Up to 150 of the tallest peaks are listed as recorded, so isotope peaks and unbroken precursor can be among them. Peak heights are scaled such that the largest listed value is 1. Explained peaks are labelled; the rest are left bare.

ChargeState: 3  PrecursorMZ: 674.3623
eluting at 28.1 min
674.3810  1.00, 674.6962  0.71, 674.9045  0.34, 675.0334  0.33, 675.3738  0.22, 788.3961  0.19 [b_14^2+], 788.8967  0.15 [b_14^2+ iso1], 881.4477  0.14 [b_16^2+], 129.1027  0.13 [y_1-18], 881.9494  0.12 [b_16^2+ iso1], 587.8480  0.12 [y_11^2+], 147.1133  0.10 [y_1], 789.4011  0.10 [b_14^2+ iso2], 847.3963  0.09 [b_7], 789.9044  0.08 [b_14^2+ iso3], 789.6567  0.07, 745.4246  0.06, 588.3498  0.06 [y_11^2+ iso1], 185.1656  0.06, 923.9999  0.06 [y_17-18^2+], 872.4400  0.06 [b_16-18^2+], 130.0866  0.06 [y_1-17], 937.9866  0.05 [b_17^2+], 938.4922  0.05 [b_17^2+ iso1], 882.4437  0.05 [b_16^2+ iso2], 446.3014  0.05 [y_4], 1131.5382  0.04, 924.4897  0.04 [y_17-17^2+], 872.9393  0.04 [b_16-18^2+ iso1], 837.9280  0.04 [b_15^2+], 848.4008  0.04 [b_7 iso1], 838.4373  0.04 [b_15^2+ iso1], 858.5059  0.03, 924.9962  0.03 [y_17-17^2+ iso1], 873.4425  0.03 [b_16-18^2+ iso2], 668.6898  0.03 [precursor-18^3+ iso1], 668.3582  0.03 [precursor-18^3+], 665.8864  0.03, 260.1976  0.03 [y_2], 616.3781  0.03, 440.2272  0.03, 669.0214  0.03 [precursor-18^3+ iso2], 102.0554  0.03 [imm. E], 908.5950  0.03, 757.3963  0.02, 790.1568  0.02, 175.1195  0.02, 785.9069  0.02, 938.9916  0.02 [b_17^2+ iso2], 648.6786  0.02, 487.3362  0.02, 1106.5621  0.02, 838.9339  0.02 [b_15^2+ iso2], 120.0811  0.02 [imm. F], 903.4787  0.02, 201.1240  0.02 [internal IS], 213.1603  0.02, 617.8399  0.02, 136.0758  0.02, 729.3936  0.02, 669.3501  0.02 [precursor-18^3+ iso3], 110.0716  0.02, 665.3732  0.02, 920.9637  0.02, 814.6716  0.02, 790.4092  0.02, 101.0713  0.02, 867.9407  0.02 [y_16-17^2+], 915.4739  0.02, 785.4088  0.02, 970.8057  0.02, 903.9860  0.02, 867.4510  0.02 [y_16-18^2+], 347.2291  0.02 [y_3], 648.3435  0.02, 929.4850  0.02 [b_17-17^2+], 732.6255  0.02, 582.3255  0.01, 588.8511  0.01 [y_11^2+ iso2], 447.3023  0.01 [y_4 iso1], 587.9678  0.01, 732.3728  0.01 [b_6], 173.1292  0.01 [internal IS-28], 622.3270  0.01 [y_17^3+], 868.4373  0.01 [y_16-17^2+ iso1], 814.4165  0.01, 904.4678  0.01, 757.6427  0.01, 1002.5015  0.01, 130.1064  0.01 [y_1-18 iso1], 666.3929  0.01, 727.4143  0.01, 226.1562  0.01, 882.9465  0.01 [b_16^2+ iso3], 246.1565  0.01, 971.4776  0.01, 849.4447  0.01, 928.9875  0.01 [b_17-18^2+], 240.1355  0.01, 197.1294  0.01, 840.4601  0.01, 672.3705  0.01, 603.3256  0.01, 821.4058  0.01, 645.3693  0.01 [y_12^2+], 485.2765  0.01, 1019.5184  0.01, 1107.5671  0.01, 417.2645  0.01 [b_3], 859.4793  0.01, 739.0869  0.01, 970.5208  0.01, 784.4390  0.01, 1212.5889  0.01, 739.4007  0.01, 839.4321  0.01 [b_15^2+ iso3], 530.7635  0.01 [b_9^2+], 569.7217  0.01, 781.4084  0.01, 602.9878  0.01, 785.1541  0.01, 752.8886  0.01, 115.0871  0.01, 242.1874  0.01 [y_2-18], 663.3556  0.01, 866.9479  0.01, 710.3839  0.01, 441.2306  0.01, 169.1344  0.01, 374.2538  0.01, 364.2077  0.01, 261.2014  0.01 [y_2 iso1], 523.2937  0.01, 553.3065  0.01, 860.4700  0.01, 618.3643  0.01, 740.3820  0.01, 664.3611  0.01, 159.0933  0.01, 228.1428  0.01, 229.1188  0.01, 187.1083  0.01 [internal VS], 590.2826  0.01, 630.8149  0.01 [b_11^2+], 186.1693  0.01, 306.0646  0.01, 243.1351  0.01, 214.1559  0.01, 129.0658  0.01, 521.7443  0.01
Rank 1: RIFGEEDGRISLSDVSIK
Confidence: 99%
Alternatives: none found
PTMs: none
Elemental formula: C87H145N25O30
Monoisotopic mass: 2020.0589 Da
Precursor error: +3.0 ppm
Intensity explained: 38%
Cleavages seen: 10 of 17
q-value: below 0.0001
Protein match: CRISPR-associated protein, Csh2 family (SAMN02745219_03416, A0A1M6MEL9)
Stretches of unproven order: I2-F3, G4-E6, G8-R9, I10-S11, L12-D14

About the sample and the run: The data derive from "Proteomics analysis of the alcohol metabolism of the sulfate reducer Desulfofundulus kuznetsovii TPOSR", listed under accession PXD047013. Sample: Desulfofundulus sp. TPOSR. Recorded for this sample: strain: TPOSR (DSM 110707); genome: GCF_011393055.1; material: cells; treatment: lactate (20 mM) as electron donor; time: mid-exponential phase. The proteins underwent trypsin digestion. Instrument and fragmentation method: Orbitrap Exploris 480, HCD.